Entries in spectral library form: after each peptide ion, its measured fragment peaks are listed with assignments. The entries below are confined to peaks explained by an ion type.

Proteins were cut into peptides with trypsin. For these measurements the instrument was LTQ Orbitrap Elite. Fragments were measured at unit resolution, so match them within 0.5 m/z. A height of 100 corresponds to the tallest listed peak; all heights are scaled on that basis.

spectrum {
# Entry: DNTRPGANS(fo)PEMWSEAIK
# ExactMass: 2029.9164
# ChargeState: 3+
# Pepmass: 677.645
(471.26,28) [b_9 2+]
(487.32,34) [b_4]
(545.85,97) [y_9 2+]
(547.45,40) [y_5]
(584.23,21) [b_5 or b_11 2+]
(641.34,23) [b_6]
(649.74,57) [b_12 2+]
(712.39,12) [b_7]
(733.53,100) [y_6]
(742.99,29) [b_13 2+]
(772.95,81) [y_14 2+]
(826.61,30) [b_8]
(827.71,17) [b_8 isotope]
(851.03,26) [y_15 2+ or b_15 2+]
(864.45,74) [y_7]
(886.47,14) [b_16 2+]
(901.73,30) [y_16 2+]
(941.50,35) [b_9]
(942.96,24) [b_17 2+]
(993.64,20) [y_8]
(1090.60,38) [y_9]
}
Estimated probability: 0.90

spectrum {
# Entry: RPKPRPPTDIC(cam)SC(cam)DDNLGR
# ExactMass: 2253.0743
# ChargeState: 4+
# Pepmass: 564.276
(232.13,10) [y_2]
(345.28,20) [y_3]
(440.36,38) [b_11 3+]
(459.31,30) [y_4]
(460.28,11) [y_4 isotope]
(523.22,64) [b_9 2+]
(574.34,27) [y_5]
(579.99,100) [b_10 2+]
(599.38,34) [b_15 3+]
(637.37,45) [b_16 3+]
(659.99,48) [b_11 2+]
(675.11,40) [b_17 3+]
(689.40,78) [y_6]
(690.47,8) [y_6 isotope]
(703.59,47) [b_12 2+]
(849.48,10) [y_7]
(936.55,15) [y_8]
}
Estimated probability: 0.99